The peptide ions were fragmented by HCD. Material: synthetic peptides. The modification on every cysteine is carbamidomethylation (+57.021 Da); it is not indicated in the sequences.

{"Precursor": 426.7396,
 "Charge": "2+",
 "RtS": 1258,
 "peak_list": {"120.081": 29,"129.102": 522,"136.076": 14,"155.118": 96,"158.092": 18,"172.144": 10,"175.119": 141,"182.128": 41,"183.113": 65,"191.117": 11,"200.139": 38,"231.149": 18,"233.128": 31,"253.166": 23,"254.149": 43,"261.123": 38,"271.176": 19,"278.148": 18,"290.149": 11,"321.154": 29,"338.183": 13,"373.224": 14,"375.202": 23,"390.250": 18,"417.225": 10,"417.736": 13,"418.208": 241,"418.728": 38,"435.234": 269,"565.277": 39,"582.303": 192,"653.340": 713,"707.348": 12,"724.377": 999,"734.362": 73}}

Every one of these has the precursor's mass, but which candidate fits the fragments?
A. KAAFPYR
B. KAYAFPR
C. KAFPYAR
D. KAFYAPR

KAAFPYR (A).

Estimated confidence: 0.99
Identified fragments:
175.119	y(1)
338.183	y(2)
435.234	y(3)
582.303	y(4)
653.340	y(5)
724.377	y(6)
200.139	b(2)
271.176	b(3)
158.092	y(1)-NH3
321.154	y(2)-NH3
417.225	y(3)-H2O
418.208	y(3)-NH3
565.277	y(4)-NH3
707.348	y(6)-NH3
182.128	b(2)-H2O
183.113	b(2)-NH3
253.166	b(3)-H2O
254.149	b(3)-NH3
172.144	a(2)
417.736	precursor-H2O^2
233.128	int. PY-CO
261.123	int. PY
290.149	int. AAF
120.081	immonium F
136.076	immonium Y